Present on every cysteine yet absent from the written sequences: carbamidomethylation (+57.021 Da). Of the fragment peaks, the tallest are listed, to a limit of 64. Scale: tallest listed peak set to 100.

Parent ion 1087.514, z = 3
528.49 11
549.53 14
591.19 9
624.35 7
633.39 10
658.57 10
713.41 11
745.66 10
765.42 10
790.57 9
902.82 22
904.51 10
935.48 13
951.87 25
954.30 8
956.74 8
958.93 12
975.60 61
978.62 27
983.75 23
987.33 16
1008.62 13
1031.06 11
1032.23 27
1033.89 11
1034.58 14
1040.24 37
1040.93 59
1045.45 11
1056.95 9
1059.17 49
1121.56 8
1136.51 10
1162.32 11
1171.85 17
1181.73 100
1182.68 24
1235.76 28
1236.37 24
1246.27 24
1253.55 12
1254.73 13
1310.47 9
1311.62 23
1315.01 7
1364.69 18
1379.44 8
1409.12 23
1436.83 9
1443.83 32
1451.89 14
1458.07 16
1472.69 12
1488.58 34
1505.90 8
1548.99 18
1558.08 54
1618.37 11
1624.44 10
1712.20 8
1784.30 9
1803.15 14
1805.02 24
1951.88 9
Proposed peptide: IALGCPSM[+15.9949]GDEVLEEGEFEPFFSSIEGGLK, 90%
Mods: oxidation on M8; Theoretical neutral mass: 3259.4941 Da; Share of listed intensity explained: 42%; Bond coverage: 9 of 29; From protein: Flavodoxin (CLNEO_22200, A0A136WCU3); Protein positions: 47-76; Observed mass: 3259.520 Da
Ions assigned:
790.57: y8
1181.73: y11
1310.47: y12
951.87: y17(2+)
1488.58: b14
902.82: b17(2+)
975.60: b18(2+)
1040.93: b19(2+)
1236.37: b22(2+)
1443.83: b26(2+)
1472.69: b27(2+)
1558.08: b29(2+)
1364.69: y25-H2O(2+)
1548.99: b29-H2O(2+)
1182.68: y11 iso1

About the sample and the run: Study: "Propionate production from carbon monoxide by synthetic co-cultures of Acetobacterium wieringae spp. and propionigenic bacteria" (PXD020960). The study covers Acetobacterium wieringae and Anaerotignum neopropionicum DSM 3847. Sample conditions: strain: Acetobacterium wieringae strain JM + Anaerotignum neopropionicum DSM 3847; material: cell pellet; treatment: carbon monoxide with 20 mM acetate; medium: basal medium with 1 mM formate, 0.1 g/L yeast extract, 20 mM acetate, CO/N2/CO2 (50:30:20) headspace; time: day 15; extract: SDS lysate, in-gel trypsin digest; fraction: gel slice 2. enzyme=trypsin. The peptide ions were fragmented by CID; the mass spectrometer was LTQ Orbitrap. MS2 resolution: low (0.5 m/z tolerance).